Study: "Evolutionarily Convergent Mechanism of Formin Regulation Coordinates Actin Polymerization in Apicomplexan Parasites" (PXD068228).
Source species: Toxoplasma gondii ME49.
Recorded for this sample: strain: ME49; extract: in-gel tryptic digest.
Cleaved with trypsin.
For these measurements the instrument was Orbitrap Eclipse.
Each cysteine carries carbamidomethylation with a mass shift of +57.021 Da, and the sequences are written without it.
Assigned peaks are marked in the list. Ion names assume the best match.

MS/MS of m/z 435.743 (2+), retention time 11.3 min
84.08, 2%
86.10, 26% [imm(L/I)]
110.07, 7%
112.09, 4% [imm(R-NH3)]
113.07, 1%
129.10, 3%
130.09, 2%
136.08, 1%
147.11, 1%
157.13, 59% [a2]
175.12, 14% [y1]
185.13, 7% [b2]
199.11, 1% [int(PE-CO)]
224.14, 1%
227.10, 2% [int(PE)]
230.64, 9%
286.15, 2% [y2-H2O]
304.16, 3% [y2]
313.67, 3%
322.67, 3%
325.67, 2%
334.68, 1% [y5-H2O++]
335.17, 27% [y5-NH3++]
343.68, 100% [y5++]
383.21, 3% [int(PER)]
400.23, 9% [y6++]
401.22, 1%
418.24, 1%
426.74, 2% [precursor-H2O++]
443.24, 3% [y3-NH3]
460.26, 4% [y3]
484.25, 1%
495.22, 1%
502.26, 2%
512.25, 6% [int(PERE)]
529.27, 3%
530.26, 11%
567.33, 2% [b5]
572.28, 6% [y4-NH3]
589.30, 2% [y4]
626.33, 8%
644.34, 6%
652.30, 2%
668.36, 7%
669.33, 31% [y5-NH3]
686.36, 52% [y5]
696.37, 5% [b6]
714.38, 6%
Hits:
1. AIPERER (confidence 0.99)
Molecular formula: C36H63N13O12
Theoretical neutral mass: 869.4719 Da
Share of listed intensity explained: 81%
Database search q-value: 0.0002
Stretches of unproven order: none